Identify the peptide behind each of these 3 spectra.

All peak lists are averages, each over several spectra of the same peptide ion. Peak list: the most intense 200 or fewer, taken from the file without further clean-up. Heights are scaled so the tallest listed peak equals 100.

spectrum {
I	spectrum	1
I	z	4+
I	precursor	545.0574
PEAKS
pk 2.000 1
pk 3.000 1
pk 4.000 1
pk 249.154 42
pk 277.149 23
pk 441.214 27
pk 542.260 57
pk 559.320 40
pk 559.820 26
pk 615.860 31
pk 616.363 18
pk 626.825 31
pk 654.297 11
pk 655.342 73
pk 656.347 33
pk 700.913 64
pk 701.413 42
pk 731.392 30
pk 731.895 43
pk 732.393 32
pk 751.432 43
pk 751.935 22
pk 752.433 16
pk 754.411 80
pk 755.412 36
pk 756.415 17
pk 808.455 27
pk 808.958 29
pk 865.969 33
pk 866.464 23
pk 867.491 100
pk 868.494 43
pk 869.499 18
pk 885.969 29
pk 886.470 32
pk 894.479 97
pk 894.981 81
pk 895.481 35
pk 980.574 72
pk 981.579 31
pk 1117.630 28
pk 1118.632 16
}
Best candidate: YLLGDNTGILHLLVLTHER
Estimated probability: 0.99
Elemental formula: C99H161N27O28; Matched intensity: 90%; Order taken from the database: Y1-L2, G8-I9, H17-R19
Fragment matches: 441.214 y3+ +HER, 542.260 y4+ +T, 655.342 y5+ +L, 754.411 y6+ +V, 867.491 y7+ +L, 980.574 y8+ +L, 1117.630 y9+ +H, 559.320 y9++, 615.860 y10++ +L, 700.913 y12++ +GI, 751.432 y13++ +T, 808.455 y14++ +N, 865.969 y15++ +D, 894.479 y16++ +G, 277.149 b2+ +YL, 885.969 y16-NH3++, 249.154 a2+, 559.820 y9++ M+1, 616.363 y10++ M+1, 656.347 y5+ M+1, 701.413 y12++ M+1, 751.935 y13++ M+1, 752.433 y13++ M+2, 755.412 y6+ M+1, 756.415 y6+ M+2, 808.958 y14++ M+1, 866.464 y15++ M+1, 868.494 y7+ M+1, 869.499 y7+ M+2, 886.470 y16-NH3++ M+1, 894.981 y16++ M+1, 895.481 y16++ M+2, 981.579 y8+ M+1, 1118.632 y9+ M+1

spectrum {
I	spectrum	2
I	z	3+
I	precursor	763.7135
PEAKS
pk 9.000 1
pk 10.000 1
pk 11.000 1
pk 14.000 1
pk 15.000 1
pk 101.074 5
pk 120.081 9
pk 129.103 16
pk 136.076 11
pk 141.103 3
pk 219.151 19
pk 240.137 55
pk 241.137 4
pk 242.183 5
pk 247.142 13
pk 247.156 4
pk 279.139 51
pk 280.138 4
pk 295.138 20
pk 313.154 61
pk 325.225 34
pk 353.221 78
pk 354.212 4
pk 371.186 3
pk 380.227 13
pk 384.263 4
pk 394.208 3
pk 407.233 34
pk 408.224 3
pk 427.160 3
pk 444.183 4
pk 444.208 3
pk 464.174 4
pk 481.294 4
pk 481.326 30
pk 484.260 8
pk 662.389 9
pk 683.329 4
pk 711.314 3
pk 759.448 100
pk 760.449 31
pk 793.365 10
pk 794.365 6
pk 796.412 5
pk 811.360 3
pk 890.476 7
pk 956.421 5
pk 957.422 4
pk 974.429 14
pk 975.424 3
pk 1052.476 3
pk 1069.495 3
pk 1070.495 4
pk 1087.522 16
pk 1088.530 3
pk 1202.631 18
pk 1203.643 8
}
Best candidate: VFFSNDTYLPSQMPAALKPY
Estimated probability: 0.99
Elemental formula: C108H157N23O30S; Matched intensity: 83%; Order taken from the database: V1-F2, S4-T7, P10-Q12, A15-L17, P19-Y20
Fragment matches: 279.139 y2+ +PY, 407.233 y3+ +K, 662.389 y6+ +AAL, 759.448 y7+ +P, 380.227 y7++, 890.476 y8+ +M, 1202.631 y11+ +PSQ, 247.142 b2+ +VF, 394.208 b3+ +F, 811.360 b7+, 974.429 b8+ +Y, 1087.522 b9+ +L, 793.365 b7-H2O+, 956.421 b8-H2O+, 1069.495 b9-H2O+, 1070.495 b9-NH3+, 219.151 a2+, 240.137 internal-PAA, 242.183 internal-LK, 295.138 internal-PSQ-H2O, 313.154 internal-PSQ, 353.221 internal-PAAL, 384.263 internal-AALK, 464.174 internal-FSND, 101.074 immonium Q, 120.081 immonium F, 136.076 immonium Y, 241.137 internal-PAA M+1, 280.138 y2+ M+1, 760.449 y7+ M+1, 794.365 b7-H2O+ M+1, 957.422 b8-H2O+ M+1, 975.424 b8+ M+1, 1088.530 b9+ M+1, 1203.643 y11+ M+1

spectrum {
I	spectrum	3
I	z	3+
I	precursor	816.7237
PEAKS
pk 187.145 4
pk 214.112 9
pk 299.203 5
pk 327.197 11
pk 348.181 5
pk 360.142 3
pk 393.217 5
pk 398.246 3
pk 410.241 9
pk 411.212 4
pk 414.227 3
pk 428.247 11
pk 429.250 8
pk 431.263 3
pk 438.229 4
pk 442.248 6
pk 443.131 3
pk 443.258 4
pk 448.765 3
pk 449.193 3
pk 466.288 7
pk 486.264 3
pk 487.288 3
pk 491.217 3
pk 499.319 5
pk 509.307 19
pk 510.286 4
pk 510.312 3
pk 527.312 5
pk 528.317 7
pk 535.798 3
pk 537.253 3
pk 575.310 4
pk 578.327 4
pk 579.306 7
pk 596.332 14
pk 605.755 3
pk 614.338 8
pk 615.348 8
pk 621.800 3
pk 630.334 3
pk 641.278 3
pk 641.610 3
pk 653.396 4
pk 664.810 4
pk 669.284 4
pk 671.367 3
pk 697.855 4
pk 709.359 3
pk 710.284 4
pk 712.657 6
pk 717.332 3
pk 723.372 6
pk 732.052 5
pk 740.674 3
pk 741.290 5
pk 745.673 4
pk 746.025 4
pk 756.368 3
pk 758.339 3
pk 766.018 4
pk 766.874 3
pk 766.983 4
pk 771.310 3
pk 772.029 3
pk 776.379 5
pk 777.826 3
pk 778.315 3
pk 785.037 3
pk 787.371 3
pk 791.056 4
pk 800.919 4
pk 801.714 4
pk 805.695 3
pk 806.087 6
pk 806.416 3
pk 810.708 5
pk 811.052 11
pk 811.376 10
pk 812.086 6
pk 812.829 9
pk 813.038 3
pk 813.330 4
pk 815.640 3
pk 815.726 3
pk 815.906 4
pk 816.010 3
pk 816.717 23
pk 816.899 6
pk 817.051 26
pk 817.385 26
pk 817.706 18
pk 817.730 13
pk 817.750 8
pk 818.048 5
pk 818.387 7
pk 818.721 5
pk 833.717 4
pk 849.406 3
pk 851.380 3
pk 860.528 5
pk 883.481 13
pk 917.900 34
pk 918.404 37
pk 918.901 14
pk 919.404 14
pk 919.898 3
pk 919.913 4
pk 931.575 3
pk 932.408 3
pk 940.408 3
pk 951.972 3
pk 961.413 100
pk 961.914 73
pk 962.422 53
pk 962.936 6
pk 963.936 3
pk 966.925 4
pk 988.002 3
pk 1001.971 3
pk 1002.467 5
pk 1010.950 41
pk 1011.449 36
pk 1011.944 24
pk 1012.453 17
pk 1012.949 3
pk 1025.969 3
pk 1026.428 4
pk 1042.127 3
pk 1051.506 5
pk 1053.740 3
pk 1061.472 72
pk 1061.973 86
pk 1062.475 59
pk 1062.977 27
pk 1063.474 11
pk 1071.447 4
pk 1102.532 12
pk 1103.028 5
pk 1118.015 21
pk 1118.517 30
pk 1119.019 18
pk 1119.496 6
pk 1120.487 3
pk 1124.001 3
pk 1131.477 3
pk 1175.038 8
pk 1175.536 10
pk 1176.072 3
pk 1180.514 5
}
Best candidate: VNITVSPLATDEHGDEAEEFFK
Estimated probability: 0.90
Elemental formula: C108H162N26O39; Matched intensity: 70%; Order taken from the database: P7-L8, A9-D11, E12-H13, G14-K22
Fragment matches: 1071.447 y9+, 669.284 y11++ +EH, 812.829 y14++ +ATD, 917.900 y16++ +PL, 961.413 y17++ +S, 1010.950 y18++ +V, 1061.472 y19++ +T, 1118.015 y20++ +I, 745.673 y20+++, 1175.038 y21++ +N, 214.112 b2+ +VN, 327.197 b3+ +I, 428.247 b4+ +T, 527.312 b5+ +V, 614.338 b6+ +S, 410.241 b4-H2O+, 411.212 b4-NH3+, 509.307 b5-H2O+, 510.286 b5-NH3+, 596.332 b6-H2O+, 299.203 a3+, 499.319 a5+, 810.708 prec-H2O+++, 811.052 prec-NH3+++, 816.717 prec+++, 510.312 b5-H2O+ M+1, 811.376 prec-NH3+++ M+1, 813.330 y14++ M+1, 817.051 prec+++ M+1, 817.385 prec+++ M+2, 817.706 prec+++ M+3, 817.730 prec+++ M+3, 918.404 y16++ M+1, 918.901 y16++ M+2, 919.404 y16++ M+3, 961.914 y17++ M+1, 962.422 y17++ M+2, 962.936 y17++ M+3, 1011.449 y18++ M+1, 1011.944 y18++ M+2, 1012.453 y18++ M+3, 1061.973 y19++ M+1, 1062.475 y19++ M+2, 1062.977 y19++ M+3, 1118.517 y20++ M+1, 1119.019 y20++ M+2, 1175.536 y21++ M+1

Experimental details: Sample from Zea mays. Which fragmentation method? CID.